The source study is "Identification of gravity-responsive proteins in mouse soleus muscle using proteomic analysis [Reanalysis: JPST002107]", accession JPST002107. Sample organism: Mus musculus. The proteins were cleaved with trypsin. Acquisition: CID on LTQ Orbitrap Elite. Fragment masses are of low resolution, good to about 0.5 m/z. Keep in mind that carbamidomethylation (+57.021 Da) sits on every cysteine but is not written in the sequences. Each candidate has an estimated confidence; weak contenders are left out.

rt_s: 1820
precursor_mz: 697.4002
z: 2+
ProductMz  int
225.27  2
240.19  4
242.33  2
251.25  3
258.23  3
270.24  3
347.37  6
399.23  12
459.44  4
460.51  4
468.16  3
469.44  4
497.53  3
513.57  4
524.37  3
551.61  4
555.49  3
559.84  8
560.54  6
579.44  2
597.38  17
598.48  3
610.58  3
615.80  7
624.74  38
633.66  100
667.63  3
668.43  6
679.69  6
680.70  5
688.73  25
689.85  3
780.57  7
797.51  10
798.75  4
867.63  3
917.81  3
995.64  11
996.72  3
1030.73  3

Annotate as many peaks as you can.
347.37 -> y(3) +AEK; 597.38 -> y(5) +HL; 995.64 -> y(8) +RLE; 270.24 -> b(2) +RL; 399.23 -> b(3) +E; 555.49 -> b(4) +R; 668.43 -> b(5) +L; 797.51 -> b(6) +E; 559.84 -> b(9)²⁺ +HLA; 624.74 -> b(10)²⁺ +E; 258.23 -> y(2)-H2O; 579.44 -> y(5)-H2O; 780.57 -> b(6)-NH3; 1030.73 -> b(8)-NH3; 242.33 -> a(2); 688.73 -> p-H2O²⁺; 598.48 -> y(5)+i; 996.72 -> y(8)+i

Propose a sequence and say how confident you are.
RLERLEHLAEK
Probability: 99%